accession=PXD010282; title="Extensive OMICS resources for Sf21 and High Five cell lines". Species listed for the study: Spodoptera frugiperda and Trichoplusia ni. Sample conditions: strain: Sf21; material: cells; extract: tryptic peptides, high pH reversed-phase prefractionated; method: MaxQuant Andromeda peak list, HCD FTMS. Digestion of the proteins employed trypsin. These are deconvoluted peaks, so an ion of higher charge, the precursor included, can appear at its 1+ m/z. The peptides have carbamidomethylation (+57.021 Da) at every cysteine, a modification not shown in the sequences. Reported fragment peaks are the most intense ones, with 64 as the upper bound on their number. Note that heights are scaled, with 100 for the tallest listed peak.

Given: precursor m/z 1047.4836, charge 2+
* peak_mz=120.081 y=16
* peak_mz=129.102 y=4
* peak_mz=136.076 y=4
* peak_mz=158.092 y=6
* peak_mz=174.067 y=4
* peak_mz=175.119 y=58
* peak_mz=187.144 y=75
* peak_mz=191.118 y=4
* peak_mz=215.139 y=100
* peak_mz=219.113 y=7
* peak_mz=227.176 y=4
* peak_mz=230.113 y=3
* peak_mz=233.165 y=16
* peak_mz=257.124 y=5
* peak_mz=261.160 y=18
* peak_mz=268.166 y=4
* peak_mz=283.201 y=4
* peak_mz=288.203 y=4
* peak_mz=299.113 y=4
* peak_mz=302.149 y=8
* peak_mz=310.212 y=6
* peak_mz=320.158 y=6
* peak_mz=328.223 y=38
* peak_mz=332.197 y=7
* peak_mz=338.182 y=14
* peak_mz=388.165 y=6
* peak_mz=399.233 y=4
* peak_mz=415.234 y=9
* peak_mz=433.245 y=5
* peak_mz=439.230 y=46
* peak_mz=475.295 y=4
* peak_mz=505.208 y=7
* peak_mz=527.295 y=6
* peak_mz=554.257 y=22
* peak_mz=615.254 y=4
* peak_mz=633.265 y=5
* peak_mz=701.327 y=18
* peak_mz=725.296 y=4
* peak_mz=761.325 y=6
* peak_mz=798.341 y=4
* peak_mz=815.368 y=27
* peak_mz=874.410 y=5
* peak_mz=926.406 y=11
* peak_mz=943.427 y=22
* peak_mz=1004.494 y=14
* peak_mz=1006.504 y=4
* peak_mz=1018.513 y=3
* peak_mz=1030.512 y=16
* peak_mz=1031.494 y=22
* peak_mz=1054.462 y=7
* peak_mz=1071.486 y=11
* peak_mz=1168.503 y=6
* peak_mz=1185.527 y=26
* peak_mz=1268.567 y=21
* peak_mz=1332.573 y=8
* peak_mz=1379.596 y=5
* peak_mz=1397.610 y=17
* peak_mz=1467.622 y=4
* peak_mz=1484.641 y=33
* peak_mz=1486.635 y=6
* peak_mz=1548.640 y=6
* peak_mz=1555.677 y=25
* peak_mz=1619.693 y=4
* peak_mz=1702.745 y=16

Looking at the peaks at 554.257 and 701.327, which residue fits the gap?
With a residue mass of 147.068, phenylalanine (F) matches the gap of 147.070.

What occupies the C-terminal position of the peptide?
Arginine, symbol R.

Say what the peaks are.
{"y1 +R": 175.119, "y2 +Y": 338.182, "y3 +T": 439.230, "y4 +D": 554.257, "y5 +F": 701.327, "y6 +N": 815.368, "y7 +Q": 943.427, "y8 +Q": 1071.486, "y9 +N": 1185.527, "y10 +M[+15.9949]": 1332.573, "y12 +SE": 1548.640, "b2 +TI": 215.139, "b3 +I": 328.223, "b4 +F": 475.295, "y1-NH3": 158.092, "y6-NH3": 798.341, "y7-NH3": 926.406, "y8-NH3": 1054.462, "y9-NH3": 1168.503, "y10-CH4SO": 1268.567, "y11-CH4SO": 1397.610, "y12-CH4SO": 1484.641, "y13-CH4SO": 1555.677, "y14-CH4SO": 1702.745, "b3-H2O": 310.212, "a2": 187.144, "internal FA-CO": 191.118, "internal FA": 219.113, "internal II": 227.176, "internal IF-CO": 233.165, "internal QQ": 257.124, "internal IF": 261.160, "internal IFA": 332.197, "internal QNFD": 505.208, "imm(F)": 120.081, "imm(Y)": 136.076}

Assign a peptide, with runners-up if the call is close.
1) TIIFASEM[+15.9949]NQQNFDTYR 99%

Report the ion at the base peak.
m/z 215.139 = b2; the first 2 residues (TI), charge 1+.

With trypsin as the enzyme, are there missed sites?
None were missed.